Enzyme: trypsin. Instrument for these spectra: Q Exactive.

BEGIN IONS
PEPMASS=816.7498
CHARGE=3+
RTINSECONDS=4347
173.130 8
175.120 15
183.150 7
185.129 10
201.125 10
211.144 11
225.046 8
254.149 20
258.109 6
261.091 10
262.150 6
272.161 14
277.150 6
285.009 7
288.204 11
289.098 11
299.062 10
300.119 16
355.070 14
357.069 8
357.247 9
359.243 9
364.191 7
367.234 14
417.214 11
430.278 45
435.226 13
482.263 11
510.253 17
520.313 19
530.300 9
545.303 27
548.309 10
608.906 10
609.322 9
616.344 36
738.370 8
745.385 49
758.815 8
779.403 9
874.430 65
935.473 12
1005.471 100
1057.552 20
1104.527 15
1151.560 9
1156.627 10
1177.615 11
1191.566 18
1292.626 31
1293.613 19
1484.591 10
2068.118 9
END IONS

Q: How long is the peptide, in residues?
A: The peptide is 23 residues long.

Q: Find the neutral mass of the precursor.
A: From (m/z − 1.00728) × 3 we get 2447.228 Da.

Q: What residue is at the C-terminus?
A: Arginine (R).

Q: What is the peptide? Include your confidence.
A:
* LASLYPDSPLVTSVMEEADAAIR 99%

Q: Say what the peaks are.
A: y1+ at 175.120, y2+ at 288.204, y3+ at 359.243, y4+ at 430.278, y5+ at 545.303, y6+ at 616.344, y7+ at 745.385, y8+ at 874.430, y9+ at 1005.471, y10+ at 1104.527, y11+ at 1191.566, y12+ at 1292.626, b2+ at 185.129, b3+ at 272.161, b5+ at 548.309, b10+ at 1057.552, b11+ at 1156.627, y7-H2O++ at 364.191, b3-H2O+ at 254.149, b4-H2O+ at 367.234, b5-H2O+ at 530.300, a5+ at 520.313, int SL-CO at 173.130, int PL-CO at 183.150, int SL at 201.125, int PL at 211.144, int ADA at 258.109, int ME at 261.091, int PDS at 300.119, int ASLY at 435.226, int PDSPLV at 609.322

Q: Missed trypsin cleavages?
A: None present.

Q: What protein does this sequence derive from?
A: Conserved oligomeric Golgi complex subunit 8 (FG01374.1, I1RCQ0, Gibberella zeae), residues 165 to 187.

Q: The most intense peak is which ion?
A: Ion y9+ is the peak at m/z 1005.471: the last 9 residues (MEEADAAIR), charge 1+.